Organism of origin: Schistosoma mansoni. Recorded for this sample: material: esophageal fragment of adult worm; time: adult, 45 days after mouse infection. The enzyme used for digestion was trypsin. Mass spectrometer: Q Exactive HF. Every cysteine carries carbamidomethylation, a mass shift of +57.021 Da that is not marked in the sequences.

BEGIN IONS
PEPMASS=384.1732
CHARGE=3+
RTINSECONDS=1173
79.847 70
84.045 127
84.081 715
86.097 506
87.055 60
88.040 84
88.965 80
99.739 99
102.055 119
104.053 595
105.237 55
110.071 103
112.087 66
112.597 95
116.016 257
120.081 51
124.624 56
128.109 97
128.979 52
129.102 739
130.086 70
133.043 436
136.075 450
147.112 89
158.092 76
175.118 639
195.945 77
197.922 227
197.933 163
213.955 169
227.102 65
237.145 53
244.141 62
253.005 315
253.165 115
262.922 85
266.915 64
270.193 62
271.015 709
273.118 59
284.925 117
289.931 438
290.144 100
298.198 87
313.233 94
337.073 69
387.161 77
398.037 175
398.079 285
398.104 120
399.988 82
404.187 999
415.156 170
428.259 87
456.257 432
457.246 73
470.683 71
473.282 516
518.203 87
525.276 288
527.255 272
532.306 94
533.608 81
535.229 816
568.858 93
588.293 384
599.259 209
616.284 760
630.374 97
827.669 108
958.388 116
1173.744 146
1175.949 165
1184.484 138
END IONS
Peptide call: LRDACMNDR
Conf.: 0.99
Modifications: only the fixed ones; Formula: C43H75N17O16S2; Calculated monoisotopic mass: 1149.5019 Da; Share of listed intensity explained: 43%; Bonds covered: 6 of 8; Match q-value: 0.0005; Neutral mass: 1149.498 Da; Residues the ladder does not order: L1-R2, D3-A4
Explained peaks:
immonium L/I 86.10
immonium N 87.06
immonium D 88.04
immonium M 104.05
immonium R-NH3 112.09
immonium C(cam) 133.04
y1-NH3 158.09
y1 175.12
b2-NH3 253.17
b2 270.19
y2-NH3 273.12
y2 290.14
y3-NH3 387.16
y3 404.19
a4 428.26
b4 456.26
y4-NH3 518.20
y4 535.23
a5 588.29
b5-NH3 599.26
b5 616.28
b8-H2O 958.39